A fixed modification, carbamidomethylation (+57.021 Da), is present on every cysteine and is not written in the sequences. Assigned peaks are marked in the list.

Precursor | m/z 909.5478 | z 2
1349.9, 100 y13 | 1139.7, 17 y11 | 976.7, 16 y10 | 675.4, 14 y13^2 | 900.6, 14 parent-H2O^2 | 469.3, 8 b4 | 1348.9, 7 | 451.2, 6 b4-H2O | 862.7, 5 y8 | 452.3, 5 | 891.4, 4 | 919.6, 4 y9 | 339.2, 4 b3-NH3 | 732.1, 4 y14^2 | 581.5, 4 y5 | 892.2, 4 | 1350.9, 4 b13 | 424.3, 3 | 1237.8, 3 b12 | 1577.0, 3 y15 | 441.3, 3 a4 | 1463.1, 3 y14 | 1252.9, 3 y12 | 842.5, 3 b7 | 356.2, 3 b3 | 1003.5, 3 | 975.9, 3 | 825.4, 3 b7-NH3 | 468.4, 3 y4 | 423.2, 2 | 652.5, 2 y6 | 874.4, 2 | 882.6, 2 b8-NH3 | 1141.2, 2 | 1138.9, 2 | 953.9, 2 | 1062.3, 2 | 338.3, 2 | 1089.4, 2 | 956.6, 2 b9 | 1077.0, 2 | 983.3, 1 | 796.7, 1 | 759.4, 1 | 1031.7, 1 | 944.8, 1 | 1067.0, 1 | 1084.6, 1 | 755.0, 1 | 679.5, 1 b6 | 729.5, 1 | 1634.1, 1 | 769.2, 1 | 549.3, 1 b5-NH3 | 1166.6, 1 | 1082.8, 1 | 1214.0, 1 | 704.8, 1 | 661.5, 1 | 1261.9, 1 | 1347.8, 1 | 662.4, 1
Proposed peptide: QLNIPIYGGPLALGLIR[Label:13C(6)15N(4)], confident, 99%
Mods: a heavy SILAC label on R17; Formula: C79[13C]6H142N18[15N]4O21; Error: +0.4 ppm; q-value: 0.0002; Protein match: Ribonuclease J 1 (rnj1, Q99V09); Residues: 89-105; Taxon: Staphylococcus aureus; Observed mass: 1817.081 Da

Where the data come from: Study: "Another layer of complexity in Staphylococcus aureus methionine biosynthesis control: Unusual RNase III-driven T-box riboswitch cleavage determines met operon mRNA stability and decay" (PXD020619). The sample material stems from Staphylococcus aureus subsp. aureus str. Newman. Recorded for this sample: strain: Newman; material: cells; medium: chemically defined medium without methionine; treatment: methionine addition after methionine deprivation; dose: 10 mM methionine. The proteins underwent trypsin digestion. Fragment tolerance: 0.5 m/z.